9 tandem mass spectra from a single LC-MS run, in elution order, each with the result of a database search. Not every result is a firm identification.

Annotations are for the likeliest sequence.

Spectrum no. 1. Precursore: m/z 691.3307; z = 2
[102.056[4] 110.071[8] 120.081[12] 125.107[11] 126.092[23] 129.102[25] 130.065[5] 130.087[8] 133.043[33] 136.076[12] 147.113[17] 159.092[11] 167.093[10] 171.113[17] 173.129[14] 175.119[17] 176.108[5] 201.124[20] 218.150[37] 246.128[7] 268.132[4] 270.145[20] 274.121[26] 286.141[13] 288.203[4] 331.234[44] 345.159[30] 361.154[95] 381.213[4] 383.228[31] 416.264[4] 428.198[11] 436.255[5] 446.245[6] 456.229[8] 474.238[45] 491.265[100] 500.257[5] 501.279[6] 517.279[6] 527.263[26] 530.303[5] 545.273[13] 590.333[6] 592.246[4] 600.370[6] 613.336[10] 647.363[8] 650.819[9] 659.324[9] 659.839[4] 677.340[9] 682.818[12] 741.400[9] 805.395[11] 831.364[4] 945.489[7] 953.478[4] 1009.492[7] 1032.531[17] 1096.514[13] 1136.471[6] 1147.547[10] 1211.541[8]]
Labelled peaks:
y1	175.119
y2	288.203
y3	416.264
y4	530.303
y5	677.340
y6	805.395
y8	1009.492
y9	1096.514
y10	1211.541
b1	171.113
b2	286.141
y6-CH4SO	741.400
y8-CH4SO	945.489
y10-CH4SO	1147.547
b2-H2O	268.132
precursor-NH3++	682.818
imm. F	120.081
Call: [+42.0106]-KDSGFQM[+15.9949]NQLR
Chance of being right: 35%
Could also be: other 65%

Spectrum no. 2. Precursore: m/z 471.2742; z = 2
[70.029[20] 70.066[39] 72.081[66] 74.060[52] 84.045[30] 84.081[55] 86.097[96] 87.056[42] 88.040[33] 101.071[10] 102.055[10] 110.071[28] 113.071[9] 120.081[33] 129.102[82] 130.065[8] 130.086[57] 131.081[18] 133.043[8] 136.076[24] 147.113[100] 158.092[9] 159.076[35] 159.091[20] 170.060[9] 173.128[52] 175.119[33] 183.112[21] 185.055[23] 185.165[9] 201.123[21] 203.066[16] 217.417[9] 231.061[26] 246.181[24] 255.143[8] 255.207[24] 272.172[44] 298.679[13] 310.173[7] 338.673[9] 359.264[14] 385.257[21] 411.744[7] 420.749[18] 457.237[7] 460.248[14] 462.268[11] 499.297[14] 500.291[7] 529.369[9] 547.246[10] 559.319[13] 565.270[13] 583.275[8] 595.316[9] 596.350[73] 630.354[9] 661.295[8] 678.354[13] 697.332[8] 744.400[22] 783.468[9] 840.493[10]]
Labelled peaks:
y1	147.113
y2	246.181
y3	359.264
y5	529.369
y7	783.468
y8	840.493
y8++	420.749
b2	159.076
y1-H2O	129.102
y1-NH3	130.086
y8-H2O++	411.744
b6-H2O	565.270
b7-H2O	678.354
a1	74.060
a2	131.081
precursor-H2O++	462.268
imm. V	72.081
imm. K-NH3	84.081
imm. L/I	86.097
imm. H	110.071
Call: TGTH[+15.9949]GLLVK
Chance of being right: 75%
Could also be: other 25%

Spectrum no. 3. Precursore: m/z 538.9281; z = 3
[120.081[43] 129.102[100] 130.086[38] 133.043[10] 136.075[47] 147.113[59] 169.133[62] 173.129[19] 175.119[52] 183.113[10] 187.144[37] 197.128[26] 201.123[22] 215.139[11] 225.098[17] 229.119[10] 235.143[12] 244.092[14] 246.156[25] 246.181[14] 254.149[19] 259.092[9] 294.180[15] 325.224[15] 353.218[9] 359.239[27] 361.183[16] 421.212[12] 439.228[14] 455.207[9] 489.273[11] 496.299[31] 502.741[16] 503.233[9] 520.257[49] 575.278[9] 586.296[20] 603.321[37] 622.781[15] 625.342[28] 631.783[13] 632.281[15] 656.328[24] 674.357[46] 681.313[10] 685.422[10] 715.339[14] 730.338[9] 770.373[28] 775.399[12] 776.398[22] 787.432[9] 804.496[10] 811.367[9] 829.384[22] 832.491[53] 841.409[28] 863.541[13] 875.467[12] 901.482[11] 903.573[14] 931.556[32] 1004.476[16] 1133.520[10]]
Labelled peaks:
y1	175.119
y2	246.156
y3	359.239
y4	496.299
y5	656.328
y6	770.373
y7	841.409
y7++	421.212
y8	1004.476
y8++	502.741
y9	1133.520
y10++	631.783
y11++	681.313
b2	254.149
b3	353.218
y10-H2O++	622.781
a1	129.102
a3	325.224
imm. C(cam)	133.043
imm. Y	136.075
y10++ 13C	632.281
Call: K[+27.9949]PVEEYANC[+57.0215]HLAR
Chance of being right: 85%
Could also be: other 15%
Mods: formylation on K1 and carbamidomethylation on C9

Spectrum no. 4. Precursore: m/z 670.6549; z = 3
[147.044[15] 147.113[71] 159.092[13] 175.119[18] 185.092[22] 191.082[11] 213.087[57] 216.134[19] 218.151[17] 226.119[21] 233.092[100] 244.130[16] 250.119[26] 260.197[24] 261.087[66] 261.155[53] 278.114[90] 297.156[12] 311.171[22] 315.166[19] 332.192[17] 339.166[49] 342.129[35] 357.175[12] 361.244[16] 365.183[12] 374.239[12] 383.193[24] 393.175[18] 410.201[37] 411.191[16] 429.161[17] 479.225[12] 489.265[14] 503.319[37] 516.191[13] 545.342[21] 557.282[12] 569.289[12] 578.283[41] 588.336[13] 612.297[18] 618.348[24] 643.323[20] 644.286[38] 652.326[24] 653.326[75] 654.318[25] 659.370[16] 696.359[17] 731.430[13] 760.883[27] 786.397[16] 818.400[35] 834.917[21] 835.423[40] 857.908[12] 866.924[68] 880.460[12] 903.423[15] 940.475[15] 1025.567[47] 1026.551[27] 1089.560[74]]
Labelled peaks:
y1	147.113
y2	260.197
y3	361.244
y5	503.319
y6	618.348
y7	731.430
y10	1089.560
y13++	696.359
y14++	760.883
y15++	818.400
y16++	866.924
y16+++	578.283
b2	278.114
y10-CH4SO	1025.567
y15-CH4SO++	786.397
b2-NH3	261.087
a2	250.119
int(AAT-H2O)	226.119
int(AAT)	244.130
int(PDE)	342.129
int(PDES)	429.161
int(PDESS)	516.191
int(PDESSK)	644.286
Call: YNPDESSKPNM[+15.9949]IDAATLK
Chance of being right: 95%
Mods: oxidation on M11

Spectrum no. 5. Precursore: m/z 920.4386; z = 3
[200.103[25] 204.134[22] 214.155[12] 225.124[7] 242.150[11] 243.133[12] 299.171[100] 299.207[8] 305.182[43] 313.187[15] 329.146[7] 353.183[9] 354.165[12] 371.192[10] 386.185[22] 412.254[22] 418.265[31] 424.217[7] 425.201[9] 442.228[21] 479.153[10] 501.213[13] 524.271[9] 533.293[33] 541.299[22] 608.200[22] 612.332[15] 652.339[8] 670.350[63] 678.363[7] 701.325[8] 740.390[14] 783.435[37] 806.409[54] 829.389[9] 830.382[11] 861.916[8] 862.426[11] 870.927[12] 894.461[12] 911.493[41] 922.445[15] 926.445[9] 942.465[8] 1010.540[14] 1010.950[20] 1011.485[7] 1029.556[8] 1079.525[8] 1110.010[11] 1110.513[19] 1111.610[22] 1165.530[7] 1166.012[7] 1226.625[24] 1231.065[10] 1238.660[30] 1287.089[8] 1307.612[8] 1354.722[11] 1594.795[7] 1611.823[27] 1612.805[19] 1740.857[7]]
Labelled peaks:
y2	204.134
y3	305.182
y4	418.265
y5	533.293
y6	670.350
y7	783.435
y8	911.493
y10	1111.610
y11	1226.625
y12	1354.722
y14	1611.823
y14++	806.409
y15	1740.857
y15++	870.927
y19++	1110.010
y21++	1231.065
b3	299.171
b4	412.254
b5	541.299
b6	612.332
b7	740.390
y6-H2O	652.339
y8-NH3	894.461
y14-NH3	1594.795
y15-H2O++	861.916
y15-NH3++	862.426
y16-NH3++	926.445
y20-H2O++	1165.530
y20-NH3++	1166.012
b5-NH3	524.271
int(AQ)	200.103
int(QL-CO)	214.155
int(LE-H2O)	225.124
int(QL)	242.150
int(LE)	243.133
int(AQL)	313.187
int(EAQ)	329.146
int(QLE-H2O)	353.183
int(QLE)	371.192
int(PC[+57.0215]K)	386.185
int(AQLE)	442.228
int(AQC[+47.9847]Q)	479.153
int(PC[+57.0215]KD)	501.213
int(PC[+57.0215]KDTV)	701.325
y19++ 13C	1110.513
Call: VAQLEAQC[+47.9847]QEPC[+57.0215]KDTVQIHDITGK
Chance of being right: 85%
Could also be: other 15%
Mods: trioxidation on C8 and carbamidomethylation on C12

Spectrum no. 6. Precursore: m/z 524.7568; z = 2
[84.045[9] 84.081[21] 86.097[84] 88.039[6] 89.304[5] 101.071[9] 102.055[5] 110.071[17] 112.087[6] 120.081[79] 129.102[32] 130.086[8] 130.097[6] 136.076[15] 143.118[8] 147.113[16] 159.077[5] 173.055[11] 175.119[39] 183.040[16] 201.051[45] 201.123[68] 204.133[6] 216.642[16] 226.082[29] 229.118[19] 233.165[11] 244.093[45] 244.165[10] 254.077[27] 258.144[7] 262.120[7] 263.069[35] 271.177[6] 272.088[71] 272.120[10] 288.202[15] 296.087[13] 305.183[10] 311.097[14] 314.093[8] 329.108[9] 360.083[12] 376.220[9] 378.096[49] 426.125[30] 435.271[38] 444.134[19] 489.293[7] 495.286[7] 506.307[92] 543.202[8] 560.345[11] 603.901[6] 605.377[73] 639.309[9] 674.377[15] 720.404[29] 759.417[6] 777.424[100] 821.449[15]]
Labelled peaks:
y1	175.119
y2	288.202
y3	435.271
y4	506.307
y5	605.377
y6	720.404
y7	777.424
b2	201.051
b3	272.088
b4	329.108
b5	444.134
b6	543.202
y2-NH3	271.177
y7-H2O	759.417
b2-H2O	183.040
b3-H2O	254.077
b4-H2O	311.097
b5-H2O	426.125
a2	173.055
a3	244.093
imm. L/I	86.097
imm. D	88.039
imm. R-NH3	112.087
imm. F	120.081
Call: [+27.9949]-DGAGDVAFIR
Chance of being right: 80%
Could also be: other 20%

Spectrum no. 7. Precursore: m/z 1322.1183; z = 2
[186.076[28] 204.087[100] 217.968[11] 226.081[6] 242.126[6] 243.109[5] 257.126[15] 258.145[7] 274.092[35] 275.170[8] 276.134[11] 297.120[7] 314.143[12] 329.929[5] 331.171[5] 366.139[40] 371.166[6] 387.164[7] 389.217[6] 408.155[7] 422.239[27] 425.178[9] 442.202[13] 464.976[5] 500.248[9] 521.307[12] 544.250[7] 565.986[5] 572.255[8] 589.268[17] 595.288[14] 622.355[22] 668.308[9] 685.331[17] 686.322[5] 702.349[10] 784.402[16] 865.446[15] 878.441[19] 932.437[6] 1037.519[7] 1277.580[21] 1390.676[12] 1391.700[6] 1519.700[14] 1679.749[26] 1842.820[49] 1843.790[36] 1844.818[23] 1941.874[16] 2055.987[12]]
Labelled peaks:
y2	275.170
y3	422.239
y4	521.307
y5	622.355
y7	865.446
y12	1277.580
y13	1390.676
y14	1519.700
y15	1679.749
y16	1842.820
y17	1941.874
b3	314.143
b4	442.202
b5	589.268
b6	702.349
y2-NH3	258.145
b3-NH3	297.120
b4-NH3	425.178
b5-NH3	572.255
b6-NH3	685.331
b7-NH3	784.402
int(NQ)	243.109
int(QQ)	257.126
int(QF)	276.134
int(NQQ)	371.166
int(QFL)	389.217
Call: ANQQFLVYC[+57.0215]EID[-18.0106]GSGNGWTVFQK
Chance of being right: 65%
Could also be: ANQQFLVYC[+57.0215]EIDGS[-18.0106]GNGWTVFQK 20%; other 15%

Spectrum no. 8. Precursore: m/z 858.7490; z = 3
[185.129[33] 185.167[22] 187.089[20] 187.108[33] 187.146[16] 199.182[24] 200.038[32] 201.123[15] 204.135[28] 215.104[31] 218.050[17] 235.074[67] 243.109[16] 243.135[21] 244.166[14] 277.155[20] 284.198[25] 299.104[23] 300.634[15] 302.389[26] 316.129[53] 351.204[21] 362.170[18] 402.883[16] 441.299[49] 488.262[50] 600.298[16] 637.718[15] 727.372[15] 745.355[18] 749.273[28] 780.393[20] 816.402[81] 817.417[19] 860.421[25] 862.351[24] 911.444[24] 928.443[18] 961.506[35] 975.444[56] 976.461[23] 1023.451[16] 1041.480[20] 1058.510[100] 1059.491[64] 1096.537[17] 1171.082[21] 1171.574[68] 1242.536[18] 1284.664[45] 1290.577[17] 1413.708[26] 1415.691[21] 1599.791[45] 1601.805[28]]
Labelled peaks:
y2	204.135
y3	351.204
y4	488.262
y6	745.355
y7	816.402
y9	1058.510
y10	1171.574
y11	1284.664
y12	1413.708
y13	1599.791
b2	235.074
b7	749.273
b8	862.351
b9	975.444
b11	1290.577
y2-NH3	187.108
y9-NH3	1041.480
b9-CH4SO	911.444
int(NQ)	243.109
int(EL)	243.135
int(WE)	316.129
Call: SM[+15.9949]GGK[+27.9949]EDLIWELLNQAQEHFGK
Chance of being right: 25%
Could also be: [+27.9949]-SM[+15.9949]GGKEDLIWELLNQAQEHFGK 10%; S[+27.9949]M[+15.9949]GGKEDLIWELLNQAQEHFGK 5%; other 60%

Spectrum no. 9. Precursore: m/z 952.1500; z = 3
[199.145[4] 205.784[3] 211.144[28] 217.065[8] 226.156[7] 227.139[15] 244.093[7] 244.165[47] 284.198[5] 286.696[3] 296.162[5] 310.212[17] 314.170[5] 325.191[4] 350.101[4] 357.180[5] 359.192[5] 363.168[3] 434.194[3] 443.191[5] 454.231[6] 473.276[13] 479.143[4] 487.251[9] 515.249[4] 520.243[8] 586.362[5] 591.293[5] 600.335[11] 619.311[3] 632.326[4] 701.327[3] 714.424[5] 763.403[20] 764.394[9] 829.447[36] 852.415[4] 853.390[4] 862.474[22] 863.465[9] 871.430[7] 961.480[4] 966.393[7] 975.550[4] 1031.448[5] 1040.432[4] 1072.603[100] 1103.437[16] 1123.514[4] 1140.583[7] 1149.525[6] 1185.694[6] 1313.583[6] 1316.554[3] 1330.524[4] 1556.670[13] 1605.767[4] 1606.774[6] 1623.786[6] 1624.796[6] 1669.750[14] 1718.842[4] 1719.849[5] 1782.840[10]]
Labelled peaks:
y2	244.165
y3	359.192
y4	487.251
y5	600.335
y6	763.403
y7	862.474
y8	975.550
y9	1072.603
y10	1185.694
b2	227.139
b3	314.170
b8	966.393
b9	1103.437
b11	1313.583
b13	1556.670
b14	1669.750
b15	1782.840
y2-H2O	226.156
b3-H2O	296.162
b4-H2O	443.191
b15-CH4SO	1718.842
a2	199.145
int(PL)	211.144
int(EN)	244.093
int(PLV)	310.212
int(SM[+15.9949]D)	350.101
int(PLNE)	454.231
int(PLVY)	473.276
int(SM[+15.9949]DE)	479.143
int(YIQD)	520.243
int(PLVYI)	586.362
b15-CH4SO 13C	1719.849
Call: [+27.9949]-VVSM[+15.9949]DENFHPLNELIPLVYIQDPK
Chance of being right: 80%
Could also be: VVS[+27.9949]M[+15.9949]DENFHPLNELIPLVYIQDPK 10%; other 10%

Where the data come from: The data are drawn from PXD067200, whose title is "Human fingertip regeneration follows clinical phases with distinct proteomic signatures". Taxon: Homo sapiens. Digestion of the proteins employed trypsin. Acquired on Q Exactive HF.